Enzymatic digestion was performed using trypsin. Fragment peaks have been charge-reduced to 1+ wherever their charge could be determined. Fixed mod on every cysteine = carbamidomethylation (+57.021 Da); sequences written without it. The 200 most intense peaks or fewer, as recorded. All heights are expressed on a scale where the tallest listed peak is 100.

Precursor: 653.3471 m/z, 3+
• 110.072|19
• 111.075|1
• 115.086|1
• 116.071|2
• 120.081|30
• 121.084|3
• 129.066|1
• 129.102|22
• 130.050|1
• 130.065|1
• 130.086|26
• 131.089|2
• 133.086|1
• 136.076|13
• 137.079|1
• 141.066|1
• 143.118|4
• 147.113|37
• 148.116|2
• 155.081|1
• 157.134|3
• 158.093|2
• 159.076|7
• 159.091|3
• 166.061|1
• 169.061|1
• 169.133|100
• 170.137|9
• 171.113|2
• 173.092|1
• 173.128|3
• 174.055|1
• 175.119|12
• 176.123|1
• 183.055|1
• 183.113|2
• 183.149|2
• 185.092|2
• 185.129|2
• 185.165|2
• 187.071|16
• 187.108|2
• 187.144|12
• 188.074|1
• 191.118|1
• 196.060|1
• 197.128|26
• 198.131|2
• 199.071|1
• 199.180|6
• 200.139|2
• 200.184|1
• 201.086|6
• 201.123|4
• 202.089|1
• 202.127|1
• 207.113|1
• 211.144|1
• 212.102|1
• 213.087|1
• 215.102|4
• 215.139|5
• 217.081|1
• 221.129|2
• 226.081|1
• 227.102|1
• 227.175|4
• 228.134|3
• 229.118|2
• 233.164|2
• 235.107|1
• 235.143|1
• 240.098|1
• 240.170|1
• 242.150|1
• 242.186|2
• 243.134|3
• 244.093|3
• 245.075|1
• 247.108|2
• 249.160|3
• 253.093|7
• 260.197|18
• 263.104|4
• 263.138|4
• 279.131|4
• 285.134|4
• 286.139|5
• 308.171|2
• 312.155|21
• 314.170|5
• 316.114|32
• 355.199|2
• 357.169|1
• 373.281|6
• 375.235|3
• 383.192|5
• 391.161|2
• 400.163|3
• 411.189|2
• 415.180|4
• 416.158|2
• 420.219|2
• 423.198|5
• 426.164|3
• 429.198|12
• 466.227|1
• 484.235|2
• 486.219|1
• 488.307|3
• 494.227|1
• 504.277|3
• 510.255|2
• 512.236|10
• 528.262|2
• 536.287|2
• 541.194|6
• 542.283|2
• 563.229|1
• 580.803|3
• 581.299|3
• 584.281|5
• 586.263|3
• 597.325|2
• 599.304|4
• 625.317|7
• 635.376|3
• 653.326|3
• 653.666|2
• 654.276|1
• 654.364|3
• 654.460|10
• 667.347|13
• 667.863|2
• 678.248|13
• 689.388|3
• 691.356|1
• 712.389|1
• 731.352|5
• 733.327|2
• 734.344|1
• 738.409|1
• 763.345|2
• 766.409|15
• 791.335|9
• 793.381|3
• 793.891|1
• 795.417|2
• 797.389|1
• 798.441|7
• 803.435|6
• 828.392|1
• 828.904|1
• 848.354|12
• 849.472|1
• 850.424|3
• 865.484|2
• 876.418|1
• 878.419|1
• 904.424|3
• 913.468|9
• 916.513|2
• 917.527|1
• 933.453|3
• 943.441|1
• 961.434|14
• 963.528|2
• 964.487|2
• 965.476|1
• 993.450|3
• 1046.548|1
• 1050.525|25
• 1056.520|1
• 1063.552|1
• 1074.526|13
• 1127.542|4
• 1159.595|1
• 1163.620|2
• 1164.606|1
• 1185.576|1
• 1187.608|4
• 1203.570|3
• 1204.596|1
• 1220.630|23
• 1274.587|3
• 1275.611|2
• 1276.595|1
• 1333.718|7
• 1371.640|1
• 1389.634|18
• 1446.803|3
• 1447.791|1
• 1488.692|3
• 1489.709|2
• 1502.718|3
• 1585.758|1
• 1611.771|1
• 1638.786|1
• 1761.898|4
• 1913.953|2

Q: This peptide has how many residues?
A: 17 residues long.

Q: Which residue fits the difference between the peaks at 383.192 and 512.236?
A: The residue matching the gap of 129.044 is glutamate (E), residue mass 129.043.

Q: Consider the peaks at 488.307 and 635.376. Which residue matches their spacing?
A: A gap of 147.069 fits phenylalanine (F), residue mass 147.068.

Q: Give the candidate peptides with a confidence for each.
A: {"PVDAELLGLHDYFDIIK": 0.99}

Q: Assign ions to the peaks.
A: 147.113 is y1, 260.197 is y2, 373.281 is y3, 187.144 is y3²⁺, 488.307 is y4, 635.376 is y5, 798.441 is y6, 913.468 is y7, 1050.525 is y8, 1163.620 is y9, 1220.630 is y10, 1333.718 is y11, 1446.803 is y12, 1761.898 is y15, 197.128 is b2, 312.155 is b3, 383.192 is b4, 512.236 is b5, 625.317 is b6, 738.409 is b7, 795.417 is b8, 580.803 is b11²⁺, 1585.758 is b14, 793.381 is b14²⁺, 129.102 is y1-H2O, 130.086 is y1-NH3, 242.186 is y2-H2O, 494.227 is b5-H2O, 169.133 is a2, 355.199 is a4, 597.325 is a6, 143.118 is int. LG-CO, 159.076 is int. DA-CO, 171.113 is int. LG, 173.092 is int. AE-CO, 187.071 is int. DA, 187.108 is int. VD-CO, 199.180 is int. LL-CO, 201.086 is int. AE, 201.123 is int. DI-CO, 215.102 is int. VD, 215.139 is int. EL-CO, 227.175 is int. LL, 229.118 is int. DI, 235.107 is int. FD-CO, 243.134 is int. EL, 253.093 is int. HD, 263.104 is int. FD, 286.139 is int. VDA, 308.171 is int. GLH, 314.170 is int. AEL, 316.114 is int. DAE, 415.180 is int. VDAE, 416.158 is int. HDY, 423.198 is int. GLHD, 426.164 is int. DYF, 429.198 is int. DAEL, 541.194 is int. DYFD, 110.072 is immonium H, 120.081 is immonium F, 136.076 is immonium Y, 111.075 is immonium H 13C, 121.084 is immonium F 13C, 131.089 is y1-NH3 13C, 137.079 is immonium Y 13C, 148.116 is y1 13C, 170.137 is a2 13C, 188.074 is int. DA 13C, 198.131 is b2 13C, 200.184 is int. LL-CO 13C, 202.089 is int. AE 13C, 202.127 is int. DI-CO 13C

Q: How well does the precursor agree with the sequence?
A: That is an error of -0.1 ppm, since the calculated m/z is 653.3472.